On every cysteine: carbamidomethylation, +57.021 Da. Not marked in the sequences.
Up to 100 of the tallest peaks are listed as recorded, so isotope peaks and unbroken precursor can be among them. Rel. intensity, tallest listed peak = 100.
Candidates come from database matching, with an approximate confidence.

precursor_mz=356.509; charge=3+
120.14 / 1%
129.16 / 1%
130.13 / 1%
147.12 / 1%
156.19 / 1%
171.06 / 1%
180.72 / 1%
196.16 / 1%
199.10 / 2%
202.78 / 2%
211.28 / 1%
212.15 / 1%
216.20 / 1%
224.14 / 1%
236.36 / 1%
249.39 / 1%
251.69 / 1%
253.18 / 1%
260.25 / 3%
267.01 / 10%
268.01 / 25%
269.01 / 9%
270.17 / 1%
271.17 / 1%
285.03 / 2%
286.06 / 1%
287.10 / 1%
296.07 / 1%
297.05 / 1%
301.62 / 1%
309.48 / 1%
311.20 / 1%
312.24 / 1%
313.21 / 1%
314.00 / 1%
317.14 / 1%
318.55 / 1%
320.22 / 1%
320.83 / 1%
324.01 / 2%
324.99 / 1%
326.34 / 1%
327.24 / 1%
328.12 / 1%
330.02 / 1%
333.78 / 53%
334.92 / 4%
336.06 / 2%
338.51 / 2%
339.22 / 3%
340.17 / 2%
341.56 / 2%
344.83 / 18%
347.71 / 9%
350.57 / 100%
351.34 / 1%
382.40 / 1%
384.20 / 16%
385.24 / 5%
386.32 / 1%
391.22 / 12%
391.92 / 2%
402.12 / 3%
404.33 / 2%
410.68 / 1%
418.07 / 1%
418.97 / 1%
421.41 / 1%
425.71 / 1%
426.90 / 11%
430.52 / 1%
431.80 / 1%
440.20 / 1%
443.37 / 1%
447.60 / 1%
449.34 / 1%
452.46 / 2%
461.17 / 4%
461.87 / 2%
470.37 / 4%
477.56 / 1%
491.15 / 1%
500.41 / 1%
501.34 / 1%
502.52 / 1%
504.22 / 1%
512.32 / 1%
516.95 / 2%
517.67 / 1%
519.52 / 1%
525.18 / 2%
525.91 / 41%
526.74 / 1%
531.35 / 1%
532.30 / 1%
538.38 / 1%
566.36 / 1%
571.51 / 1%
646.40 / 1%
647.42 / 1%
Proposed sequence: QSADFDRTK [0.99]
Modified residues: none; Elemental formula: C44H70N14O17; Source protein: Ribose import binding protein RbsB (rbsB, P36949); Location: 195-203; Order not fixed by the main ion series: R7-K9
Matched peaks: 350.57 [parent-H2O^3], 333.78 [y5^2], 384.20 [b4-H2O], 391.22 [y6^2], 426.90 [y7^2], 385.24 [b4-H2O iso1], 470.37 [y8^2], 402.12 [b4], 260.25 [y4^2], 202.78 [y3^2]

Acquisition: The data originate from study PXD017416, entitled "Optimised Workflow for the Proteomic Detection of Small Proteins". Source organism: Bacillus subtilis subsp. subtilis str. 168. The sample: strain: 168 trp+; material: cells; extract: Lys-C digest; method: LTQ Orbitrap Elite, CID. The data were collected using CID fragmentation. Fragment tolerance: 0.5 m/z.